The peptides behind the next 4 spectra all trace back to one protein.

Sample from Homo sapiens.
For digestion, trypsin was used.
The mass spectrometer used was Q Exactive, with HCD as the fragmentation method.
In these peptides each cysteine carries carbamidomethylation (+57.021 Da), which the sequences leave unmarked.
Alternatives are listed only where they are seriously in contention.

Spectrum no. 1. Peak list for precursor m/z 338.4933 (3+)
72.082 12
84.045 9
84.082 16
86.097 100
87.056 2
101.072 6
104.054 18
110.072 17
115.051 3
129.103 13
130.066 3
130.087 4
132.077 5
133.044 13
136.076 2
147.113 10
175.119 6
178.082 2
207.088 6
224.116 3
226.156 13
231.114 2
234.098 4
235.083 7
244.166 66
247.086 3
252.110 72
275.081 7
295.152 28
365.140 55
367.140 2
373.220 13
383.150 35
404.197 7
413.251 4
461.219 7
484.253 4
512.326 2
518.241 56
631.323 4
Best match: HNMLGGCPK
Estimated confidence: 99%
Peak identities: imm(K-NH3) (84.08), imm(L/I) (86.10), imm(N) (87.06), imm(M) (104.05), imm(H) (110.07), int. GG (115.05), y1-H2O (129.10), y1-NH3 (130.09), imm(C(cam)) (133.04), y1 (147.11), a2 (224.12), y2-H2O (226.16), y4²⁺ (231.11), b2-H2O (234.10), b2-NH3 (235.08), y2 (244.17), b2 (252.11), int. GGC (275.08), b3-H2O (365.14), b3 (383.15), y3 (404.20), y4 (461.22), y5 (518.24), y6 (631.32)

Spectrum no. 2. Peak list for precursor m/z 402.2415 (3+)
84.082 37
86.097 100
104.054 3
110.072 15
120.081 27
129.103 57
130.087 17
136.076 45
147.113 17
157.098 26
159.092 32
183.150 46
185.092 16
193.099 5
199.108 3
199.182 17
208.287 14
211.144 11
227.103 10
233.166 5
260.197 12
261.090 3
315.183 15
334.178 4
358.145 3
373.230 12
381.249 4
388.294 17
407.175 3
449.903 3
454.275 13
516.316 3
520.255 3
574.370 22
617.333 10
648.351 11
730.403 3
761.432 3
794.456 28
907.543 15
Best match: SPILGYWKIK
Estimated confidence: 99%
Peak identities: imm(K-NH3) (84.08), imm(L/I) (86.10), y1-H2O (129.10), y1-NH3 (130.09), imm(Y) (136.08), y1 (147.11), a2 (157.10), imm(W) (159.09), int. PI-CO (183.15), b2 (185.09), int. PI (211.14), y2 (260.20), int. WK (315.18), int. LGY (334.18), y9³⁺ (373.23), int. PILG (381.25), y3 (388.29), int. GYW (407.18), y7²⁺ (454.28), int. LGYW (520.26), y4 (574.37), y6 (794.46), y7 (907.54)

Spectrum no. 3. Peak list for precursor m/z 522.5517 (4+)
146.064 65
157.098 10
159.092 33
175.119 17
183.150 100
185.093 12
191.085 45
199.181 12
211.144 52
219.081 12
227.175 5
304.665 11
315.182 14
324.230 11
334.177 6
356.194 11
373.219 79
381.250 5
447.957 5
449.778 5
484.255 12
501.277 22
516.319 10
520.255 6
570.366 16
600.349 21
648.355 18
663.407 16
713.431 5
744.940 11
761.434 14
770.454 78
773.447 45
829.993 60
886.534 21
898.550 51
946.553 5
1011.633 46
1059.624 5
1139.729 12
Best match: MSPILGYWKIKGLVQPTR
Estimated confidence: 99%
Peak identities: int. SP-CO (157.10), imm(W) (159.09), y1 (175.12), int. PI-CO (183.15), int. SP (185.09), a2 (191.09), int. IL-CO (199.18), int. PI (211.14), b2 (219.08), int. IL (227.18), int. WK (315.18), int. PIL (324.23), int. LGY (334.18), y3-NH3 (356.19), y3 (373.22), int. PILG (381.25), y8²⁺ (449.78), y4-NH3 (484.26), y4 (501.28), int. LGYW (520.26), y10²⁺ (570.37), y5 (600.35), y11²⁺ (663.41), y6 (713.43), y12²⁺ (744.94), y7 (770.45), y13²⁺ (773.45), y14²⁺ (829.99), y15²⁺ (886.53), y8 (898.55), y9 (1011.63), y10 (1139.73)

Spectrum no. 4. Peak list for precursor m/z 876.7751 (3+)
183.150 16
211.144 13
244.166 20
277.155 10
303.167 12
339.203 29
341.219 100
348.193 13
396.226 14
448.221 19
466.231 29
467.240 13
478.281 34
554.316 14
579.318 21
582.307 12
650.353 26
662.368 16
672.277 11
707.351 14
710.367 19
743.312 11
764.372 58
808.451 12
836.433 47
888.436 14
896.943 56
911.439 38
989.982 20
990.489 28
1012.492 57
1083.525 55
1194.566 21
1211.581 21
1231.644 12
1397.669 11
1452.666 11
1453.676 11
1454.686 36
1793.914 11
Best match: SSKYIAWPLQGWQATFGGGDHPPK
Estimated confidence: 99%
Peak identities: int. PL-CO (183.15), int. PL (211.14), y2 (244.17), int. YI (277.16), b3 (303.17), int. PLQ (339.20), y3 (341.22), int. YIA (348.19), int. PLQG (396.23), b4-H2O (448.22), b4 (466.23), y4 (478.28), b5 (579.32), int. PLQGW (582.31), b6 (650.35), y7 (707.35), int. PLQGWQ (710.37), y8 (764.37), b7 (836.43), y17-NH3²⁺ (888.44), y17²⁺ (896.94), y9 (911.44), y10 (1012.49), y11 (1083.53), y12-NH3 (1194.57), y12 (1211.58), b11 (1231.64), y13 (1397.67), y14 (1454.69)

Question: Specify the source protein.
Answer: Glutathione S-transferase class-mu 26 kDa isozyme (P08515, Schistosoma japonicum).

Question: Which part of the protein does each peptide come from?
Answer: MSPILGYWKIKGLVQPTR (1-18), SPILGYWKIK (2-11), HNMLGGCPK (79-87), SSKYIAWPLQGWQATFGGGDHPPK (195-218).

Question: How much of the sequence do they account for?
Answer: Residues covered: 51; residues in the protein: 218; coverage: 23%.